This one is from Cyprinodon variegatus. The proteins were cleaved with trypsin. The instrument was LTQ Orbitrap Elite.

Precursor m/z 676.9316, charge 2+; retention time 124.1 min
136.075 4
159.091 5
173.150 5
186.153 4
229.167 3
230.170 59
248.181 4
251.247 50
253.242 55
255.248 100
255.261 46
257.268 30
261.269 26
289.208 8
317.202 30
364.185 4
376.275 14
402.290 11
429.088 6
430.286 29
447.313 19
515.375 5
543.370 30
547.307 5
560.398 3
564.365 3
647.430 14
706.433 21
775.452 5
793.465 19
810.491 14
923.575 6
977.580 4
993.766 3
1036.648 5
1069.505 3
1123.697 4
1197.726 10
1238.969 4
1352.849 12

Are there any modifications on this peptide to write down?
Yes, a TMT 6/10/11-plex tag on the N-terminus and a TMT 6/10/11-plex tag on K8.

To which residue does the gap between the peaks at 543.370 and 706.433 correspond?
A gap of 163.063 fits tyrosine (Y), residue mass 163.063.

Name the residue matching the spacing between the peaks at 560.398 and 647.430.
Observed 87.032, residue mass 87.032, matched to serine (S).

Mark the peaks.
mz,ion
376.275,y1 +K[+229.1629]
447.313,y2 +A
560.398,y3 +I
647.430,y4 +S
810.491,y5 +Y
923.575,y6 +L
317.202,b1 +[+229.1629]-S
430.286,b2 +L
543.370,b3 +L
706.433,b4 +Y
793.465,b5 +S
977.580,b7 +IA
775.452,b5-18
289.208,a1
402.290,a2
515.375,a3
1352.849,prec
364.185,int LYS
136.075,Imm-Y
230.170,whole tag

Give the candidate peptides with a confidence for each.
[+229.1629]-SLLYSIAK[+229.1629]
Certainty: high
Runners-up: none